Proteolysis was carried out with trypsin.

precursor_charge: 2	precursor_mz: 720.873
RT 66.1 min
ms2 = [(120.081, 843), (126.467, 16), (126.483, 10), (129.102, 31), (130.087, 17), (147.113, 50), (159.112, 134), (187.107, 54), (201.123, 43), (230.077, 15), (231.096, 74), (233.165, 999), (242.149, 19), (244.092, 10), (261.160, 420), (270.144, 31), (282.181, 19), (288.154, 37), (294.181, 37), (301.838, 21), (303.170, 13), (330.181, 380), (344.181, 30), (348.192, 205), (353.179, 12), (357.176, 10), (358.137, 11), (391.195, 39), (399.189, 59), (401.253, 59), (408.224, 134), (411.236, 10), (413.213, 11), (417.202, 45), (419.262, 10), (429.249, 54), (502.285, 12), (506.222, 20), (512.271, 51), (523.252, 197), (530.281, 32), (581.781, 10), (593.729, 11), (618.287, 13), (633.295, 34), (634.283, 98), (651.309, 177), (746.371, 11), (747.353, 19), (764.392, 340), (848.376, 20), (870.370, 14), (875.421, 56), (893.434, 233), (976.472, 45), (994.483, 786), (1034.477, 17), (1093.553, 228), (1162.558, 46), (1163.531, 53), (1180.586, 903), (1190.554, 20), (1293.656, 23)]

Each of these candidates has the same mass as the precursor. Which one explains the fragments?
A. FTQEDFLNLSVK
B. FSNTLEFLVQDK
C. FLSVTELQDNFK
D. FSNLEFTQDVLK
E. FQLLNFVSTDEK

The answer is C, FLSVTELQDNFK. For the b and y ions, the match counts are 3 for A, 2 for B, 12 for C, 2 for D and 2 for E.

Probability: 99%
Peak assignments: 147.113 y1, 294.181 y2, 408.224 y3, 523.252 y4, 651.309 y5, 764.392 y6, 893.434 y7, 994.483 y8, 1093.553 y9, 1180.586 y10, 261.160 b2, 348.192 b3, 129.102 y1-H2O, 130.087 y1-NH3, 391.195 y3-NH3, 506.222 y4-NH3, 633.295 y5-H2O, 634.283 y5-NH3, 875.421 y7-H2O, 976.472 y8-H2O, 330.181 b3-H2O, 429.249 b4-H2O, 233.165 a2, 159.112 SV-CO internal, 187.107 SV internal, 201.123 LS internal, 230.077 DN internal, 231.096 TE internal, 242.149 LQ internal, 244.092 QD internal, 270.144 SVT-H2O internal, 288.154 SVT internal, 344.181 TEL internal, 357.176 LQD internal, 358.137 QDN internal, 120.081 F immonium